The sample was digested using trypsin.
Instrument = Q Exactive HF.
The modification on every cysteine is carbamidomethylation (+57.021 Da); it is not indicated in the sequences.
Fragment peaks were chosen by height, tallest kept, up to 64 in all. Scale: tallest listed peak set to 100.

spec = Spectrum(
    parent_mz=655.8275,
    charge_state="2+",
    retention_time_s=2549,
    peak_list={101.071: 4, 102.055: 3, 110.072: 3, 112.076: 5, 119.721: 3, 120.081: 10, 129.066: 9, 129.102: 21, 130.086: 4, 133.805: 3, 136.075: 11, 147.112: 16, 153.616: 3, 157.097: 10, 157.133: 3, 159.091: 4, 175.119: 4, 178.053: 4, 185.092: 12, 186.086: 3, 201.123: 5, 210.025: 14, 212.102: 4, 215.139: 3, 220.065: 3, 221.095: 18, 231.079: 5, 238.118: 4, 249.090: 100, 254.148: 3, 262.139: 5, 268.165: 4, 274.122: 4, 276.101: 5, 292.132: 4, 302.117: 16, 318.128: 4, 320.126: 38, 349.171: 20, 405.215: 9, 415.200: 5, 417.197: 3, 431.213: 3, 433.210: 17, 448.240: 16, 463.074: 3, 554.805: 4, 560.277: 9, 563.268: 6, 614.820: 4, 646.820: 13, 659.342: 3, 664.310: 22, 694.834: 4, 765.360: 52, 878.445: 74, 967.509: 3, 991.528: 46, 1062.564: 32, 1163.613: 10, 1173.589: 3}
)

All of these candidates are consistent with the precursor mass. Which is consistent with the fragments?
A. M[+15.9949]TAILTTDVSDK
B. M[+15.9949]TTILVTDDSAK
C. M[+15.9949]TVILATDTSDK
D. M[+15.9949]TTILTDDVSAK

A.

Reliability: high
Peak assignments: 129.102 -> y1-H2O, 130.086 -> y1-NH3, 147.112 -> y1, 185.092 -> b2-CH4SO, 215.139 -> internal LT, 221.095 -> a2, 231.079 -> b2-H2O, 249.090 -> b2, 262.139 -> y2, 292.132 -> a3, 302.117 -> b3-H2O, 318.128 -> internal TTD, 320.126 -> b3, 349.171 -> y3, 405.215 -> a4, 415.200 -> b4-H2O, 417.197 -> internal TTDV, 431.213 -> y4-NH3, 433.210 -> b4, 448.240 -> y4, 563.268 -> y5, 646.820 -> prec-H2O^2+, 664.310 -> y6, 765.360 -> y7, 878.445 -> y8, 991.528 -> y9, 1062.564 -> y10, 1163.613 -> y11